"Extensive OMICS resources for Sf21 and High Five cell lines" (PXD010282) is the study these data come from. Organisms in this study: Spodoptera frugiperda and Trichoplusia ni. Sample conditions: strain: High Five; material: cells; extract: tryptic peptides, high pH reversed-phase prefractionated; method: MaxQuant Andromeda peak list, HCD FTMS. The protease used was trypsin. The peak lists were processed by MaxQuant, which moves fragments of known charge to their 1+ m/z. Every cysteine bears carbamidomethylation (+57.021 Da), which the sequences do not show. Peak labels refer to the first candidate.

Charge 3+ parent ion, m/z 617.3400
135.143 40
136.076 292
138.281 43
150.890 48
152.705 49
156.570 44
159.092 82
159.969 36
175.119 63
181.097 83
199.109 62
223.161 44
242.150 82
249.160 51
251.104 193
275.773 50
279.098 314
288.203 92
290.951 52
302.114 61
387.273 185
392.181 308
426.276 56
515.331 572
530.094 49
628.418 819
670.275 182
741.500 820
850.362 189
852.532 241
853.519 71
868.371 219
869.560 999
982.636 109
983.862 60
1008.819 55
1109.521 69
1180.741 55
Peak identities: imm(Y) 136.076, y1 175.119, int PT-H2O 181.097, int PT 199.109, int IQ 242.150, a2 251.104, b2 279.098, y2 288.203, y3 387.273, b3 392.181, y4 515.331, y5 628.418, b5 670.275, y6 741.500, b7-H2O 850.362, y7-NH3 852.532, b7 868.371, y7 869.560, y8 982.636, b9 1109.521, y10 1180.741
Match: YDLYDPTIQIIQVLR
Confidence: 0.99
Alternatives: -
Calculated monoisotopic mass: 1848.9985 Da | Precursor mass error: -0.2 ppm | Matched intensity: 87% | Bonds covered: 11 of 14 | Source protein: Large ribosomal subunit protein bL19m (LOC113499341, A0A7E5W518) | Location: 153-167 | Measured neutral mass: 1848.998 Da | Residues the ladder does not order: Y1-D2, Y4-D5, P6-T7